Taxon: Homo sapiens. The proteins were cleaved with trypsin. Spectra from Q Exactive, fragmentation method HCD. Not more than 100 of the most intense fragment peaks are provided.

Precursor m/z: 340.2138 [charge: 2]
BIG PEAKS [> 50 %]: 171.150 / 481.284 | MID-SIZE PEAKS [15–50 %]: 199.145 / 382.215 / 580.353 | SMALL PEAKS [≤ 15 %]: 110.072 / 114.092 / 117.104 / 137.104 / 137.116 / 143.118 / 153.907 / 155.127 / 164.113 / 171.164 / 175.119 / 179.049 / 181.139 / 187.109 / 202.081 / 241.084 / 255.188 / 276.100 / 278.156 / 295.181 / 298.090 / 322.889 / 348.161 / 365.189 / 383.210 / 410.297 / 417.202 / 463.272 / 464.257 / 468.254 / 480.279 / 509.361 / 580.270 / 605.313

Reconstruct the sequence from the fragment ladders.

A neutral mass of 678.413 Da follows from the precursor at m/z 340.2138 with charge 2+.

We read the y series from the C-terminus, starting from water plus a proton (19.018):
y1 181.139: +162.121 = R(+6.02)
y ion 295.181: +114.042 = maybe N, or G + G
y ion 382.215: +87.034 = S
y ion 481.284: +99.069 = V
y ion 580.353: +99.069 = V
Whole peptide (MH+) minus the last y ion: 99.07 = V

These steps get as far as VVVS{114.042}R(+6), leaving the gaps open.

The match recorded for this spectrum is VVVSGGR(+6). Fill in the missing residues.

114.042 = GG (calculated 114.043)
Peptide mass: 678.412 Da (calculated).

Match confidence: high, 99%
Assignments: y5 = 481.28, a2 = 171.15, y4 = 382.22, y6 = 580.35, b2 = 199.15, y1 = 181.14, y3-NH3 = 278.16, y4-NH3 = 365.19, y5-NH3 = 464.26, y5-H2O = 463.27, y3 = 295.18, y1-NH3 = 164.11, internal VS = 187.11, internal SGG = 202.08